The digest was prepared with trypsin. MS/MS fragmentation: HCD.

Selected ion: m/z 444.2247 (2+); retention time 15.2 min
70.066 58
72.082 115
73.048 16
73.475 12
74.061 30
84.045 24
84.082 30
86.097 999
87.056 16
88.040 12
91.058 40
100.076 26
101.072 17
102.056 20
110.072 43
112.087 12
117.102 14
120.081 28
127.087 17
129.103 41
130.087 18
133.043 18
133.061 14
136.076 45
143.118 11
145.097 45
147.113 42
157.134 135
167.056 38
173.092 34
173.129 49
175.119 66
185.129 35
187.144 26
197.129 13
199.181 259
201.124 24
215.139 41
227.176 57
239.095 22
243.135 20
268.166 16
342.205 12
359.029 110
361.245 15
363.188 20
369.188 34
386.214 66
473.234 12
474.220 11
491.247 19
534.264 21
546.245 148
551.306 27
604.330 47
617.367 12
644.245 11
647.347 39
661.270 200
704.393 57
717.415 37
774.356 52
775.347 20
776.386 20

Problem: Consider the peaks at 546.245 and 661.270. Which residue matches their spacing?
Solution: The match is aspartate (D): gap 115.025, residue mass 115.027.

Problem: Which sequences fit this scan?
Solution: LLDC[Carbamidomethyl]PNR
Estimated probability: 99%

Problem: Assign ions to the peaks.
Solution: y1 at 175.119, y3 at 386.214, y4 at 546.245, y5 at 661.270, y6 at 774.356, b2 at 227.176, b3 at 342.205, y3-NH3 at 369.188, y5-NH3 at 644.245, a2 at 199.181, imm. P at 70.066, imm. L/I at 86.097, imm. N at 87.056, imm. D at 88.040, imm. R-NH3 at 112.087, imm. C(cam) at 133.043